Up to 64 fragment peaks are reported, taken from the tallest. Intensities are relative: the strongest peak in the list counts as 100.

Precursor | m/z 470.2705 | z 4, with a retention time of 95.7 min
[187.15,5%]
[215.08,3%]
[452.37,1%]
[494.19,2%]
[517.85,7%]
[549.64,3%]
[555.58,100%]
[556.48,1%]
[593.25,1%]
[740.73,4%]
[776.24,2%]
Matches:
#1 TIIALQHLLLNYNHSK (prob. 90%)
PTMs: none
Chemical formula: C86H140N24O23
Bonds covered: 3 of 15
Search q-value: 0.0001
Protein: ADP-ribose pyrophosphatase (NWMN_1407, A0A0H3K893)
Order not fixed by the main ion series: T1-I2, L5-K16
Assignments:
[187.15,5%] = a2
[215.08,3%] = b2
[452.37,1%] = none
[494.19,2%] = none
[517.85,7%] = y13+++
[549.64,3%] = none
[555.58,100%] = y14+++
[556.48,1%] = none
[593.25,1%] = none
[740.73,4%] = y12++
[776.24,2%] = none

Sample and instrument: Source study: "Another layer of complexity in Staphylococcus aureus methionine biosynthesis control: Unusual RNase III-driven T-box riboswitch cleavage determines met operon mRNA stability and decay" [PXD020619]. The origin of the sample is Staphylococcus aureus subsp. aureus str. Newman. Proteins were digested with trypsin. Acquired with CID fragmentation. Fragment m/z values are accurate only to about 0.5.